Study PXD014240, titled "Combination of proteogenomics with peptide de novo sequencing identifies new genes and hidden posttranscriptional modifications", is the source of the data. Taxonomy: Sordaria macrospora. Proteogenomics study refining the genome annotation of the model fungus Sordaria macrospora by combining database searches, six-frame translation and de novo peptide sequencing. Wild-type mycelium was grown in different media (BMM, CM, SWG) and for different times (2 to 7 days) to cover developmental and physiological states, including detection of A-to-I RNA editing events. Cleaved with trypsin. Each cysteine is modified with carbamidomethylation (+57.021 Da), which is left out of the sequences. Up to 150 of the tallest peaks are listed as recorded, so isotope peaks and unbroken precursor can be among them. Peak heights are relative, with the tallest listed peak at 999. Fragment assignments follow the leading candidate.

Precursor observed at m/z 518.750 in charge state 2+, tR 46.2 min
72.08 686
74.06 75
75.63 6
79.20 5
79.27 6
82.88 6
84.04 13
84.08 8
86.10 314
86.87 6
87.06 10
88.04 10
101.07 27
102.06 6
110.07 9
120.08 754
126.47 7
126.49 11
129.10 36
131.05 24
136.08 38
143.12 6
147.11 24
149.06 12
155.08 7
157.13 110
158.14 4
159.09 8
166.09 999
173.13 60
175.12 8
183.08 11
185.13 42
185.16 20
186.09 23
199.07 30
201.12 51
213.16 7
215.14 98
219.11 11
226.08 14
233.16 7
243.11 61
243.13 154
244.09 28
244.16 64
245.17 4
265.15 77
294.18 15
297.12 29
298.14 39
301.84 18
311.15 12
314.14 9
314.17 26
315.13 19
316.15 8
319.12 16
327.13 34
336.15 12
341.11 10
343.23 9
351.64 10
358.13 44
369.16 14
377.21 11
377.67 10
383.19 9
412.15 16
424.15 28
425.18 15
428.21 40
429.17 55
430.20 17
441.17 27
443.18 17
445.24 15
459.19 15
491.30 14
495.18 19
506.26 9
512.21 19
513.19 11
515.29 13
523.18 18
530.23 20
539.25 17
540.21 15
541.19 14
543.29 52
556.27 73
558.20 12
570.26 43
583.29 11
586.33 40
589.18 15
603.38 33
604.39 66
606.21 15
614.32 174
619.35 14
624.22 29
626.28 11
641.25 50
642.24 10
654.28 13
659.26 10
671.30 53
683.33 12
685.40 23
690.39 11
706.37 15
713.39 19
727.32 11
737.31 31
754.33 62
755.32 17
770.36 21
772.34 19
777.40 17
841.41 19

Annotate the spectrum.
74.06	imm(T)
84.04	imm(E-H2O)
86.10	imm(L/I)
87.06	imm(N)
88.04	imm(D)
101.07	imm(Q)
102.06	imm(E)
120.08	imm(F)
166.09	y1
173.13	internal-TV-CO
186.09	internal-AN
201.12	internal-TV
215.14	a2
243.11	internal-NQ
243.13	b2
244.09	internal-QD
265.15	y2
297.12	internal-EAN-H2O
298.14	internal-DTV-H2O
314.17	b3
315.13	internal-EAN
316.15	internal-DTV
358.13	internal-NQD
428.21	b4
429.17	internal-ANQD
443.18	internal-EANQ
539.25	b5-NH3
556.27	b5
654.28	b6-NH3
671.30	b6
754.33	b7-H2O
755.32	b7-NH3
772.34	b7

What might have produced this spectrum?
IEANQDTVF
Assignment confidence: very high
Competing matches: none